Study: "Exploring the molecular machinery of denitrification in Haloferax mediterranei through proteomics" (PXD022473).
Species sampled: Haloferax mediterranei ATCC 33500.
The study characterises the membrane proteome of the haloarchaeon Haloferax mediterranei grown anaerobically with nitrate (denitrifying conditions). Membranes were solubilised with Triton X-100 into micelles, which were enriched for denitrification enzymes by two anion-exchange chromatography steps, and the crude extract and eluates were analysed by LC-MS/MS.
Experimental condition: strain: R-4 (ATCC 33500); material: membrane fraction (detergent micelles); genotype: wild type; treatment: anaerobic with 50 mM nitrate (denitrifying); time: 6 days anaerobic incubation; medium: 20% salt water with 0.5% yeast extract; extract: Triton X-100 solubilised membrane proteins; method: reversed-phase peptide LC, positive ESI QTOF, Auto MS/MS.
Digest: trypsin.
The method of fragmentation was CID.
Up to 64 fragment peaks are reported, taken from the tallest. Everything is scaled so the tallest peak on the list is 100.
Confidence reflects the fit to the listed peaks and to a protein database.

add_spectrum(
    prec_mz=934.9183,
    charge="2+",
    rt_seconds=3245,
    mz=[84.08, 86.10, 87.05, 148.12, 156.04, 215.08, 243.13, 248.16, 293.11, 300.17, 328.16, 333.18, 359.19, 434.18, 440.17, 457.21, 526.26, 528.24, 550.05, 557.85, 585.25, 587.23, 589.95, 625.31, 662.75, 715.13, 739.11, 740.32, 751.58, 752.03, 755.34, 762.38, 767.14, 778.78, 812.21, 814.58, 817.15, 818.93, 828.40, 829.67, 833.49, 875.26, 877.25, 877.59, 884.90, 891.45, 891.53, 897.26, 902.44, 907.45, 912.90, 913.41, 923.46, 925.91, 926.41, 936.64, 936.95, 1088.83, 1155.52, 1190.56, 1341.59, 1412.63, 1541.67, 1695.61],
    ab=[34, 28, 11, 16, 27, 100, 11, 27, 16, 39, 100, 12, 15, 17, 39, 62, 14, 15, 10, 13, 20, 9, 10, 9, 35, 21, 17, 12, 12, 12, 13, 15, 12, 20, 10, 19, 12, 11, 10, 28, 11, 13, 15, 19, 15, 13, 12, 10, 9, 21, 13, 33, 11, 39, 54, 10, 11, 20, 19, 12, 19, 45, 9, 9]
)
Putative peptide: [Carbamyl]-GNLEAGETYEHTFETK, very likely
Mods: carbamylation on the N-terminus
Elemental formula: C80H117N21O31
Precursor mass error: -0.2 ppm
Intensity explained: 53%
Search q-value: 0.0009
Residues whose order the peaks leave open: T8-E10, T12-E14, T15-K16
Interpreted peaks:
84.08  imm. K-NH3
86.10  imm. L/I
215.08  b(2)
243.13  int(LE)
248.16  y(2)
300.17  a(3)
328.16  b(3)
359.19  y(3)-H2O
440.17  b(4)-NH3
457.21  b(4)
528.24  b(5)
585.25  b(6)
625.31  y(5)
762.38  y(6)
884.90  y(15)++
925.91  precursor-H2O++
926.41  precursor-NH3++
1155.52  y(9)
1341.59  y(11)
1412.63  y(12)
1541.67  y(13)